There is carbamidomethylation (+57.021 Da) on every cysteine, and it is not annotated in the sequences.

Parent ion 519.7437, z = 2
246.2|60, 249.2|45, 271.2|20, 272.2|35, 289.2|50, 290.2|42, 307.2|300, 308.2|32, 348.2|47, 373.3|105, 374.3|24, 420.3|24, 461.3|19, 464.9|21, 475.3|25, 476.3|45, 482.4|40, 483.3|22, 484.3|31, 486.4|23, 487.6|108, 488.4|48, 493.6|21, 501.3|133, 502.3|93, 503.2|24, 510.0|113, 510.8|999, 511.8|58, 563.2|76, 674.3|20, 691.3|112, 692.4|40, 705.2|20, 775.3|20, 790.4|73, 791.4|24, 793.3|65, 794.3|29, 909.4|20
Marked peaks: 246.2 y2 +VK | 691.3 y6 | 790.4 y7 +V | 249.2 b2 +M(ox)T | 348.2 b3 +V | 793.3 b7 | 674.3 y6-NH3 | 775.3 b7-H2O | 510.8 precursor-H2O^2 | 692.4 y6 M+1 | 791.4 y7 M+1 | 794.3 b7 M+1
Sequence: M(ox)TVQSDDVK (0.99)
Mods: oxidation on M1
Precursor error: +2.8 ppm
Intensity explained: 49%
Cleavages seen: 3 of 8
Protein's organism: Magallana gigas
Measured neutral mass: 1037.473 Da
Stretches of unproven order: M1-T2, Q4-D7, V8-K9

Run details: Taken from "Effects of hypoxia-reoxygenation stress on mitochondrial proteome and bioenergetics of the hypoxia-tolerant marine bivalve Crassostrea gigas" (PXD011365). The material is from Magallana gigas. The digesting enzyme was trypsin. The fragment scans are low resolution (about ±0.5 m/z).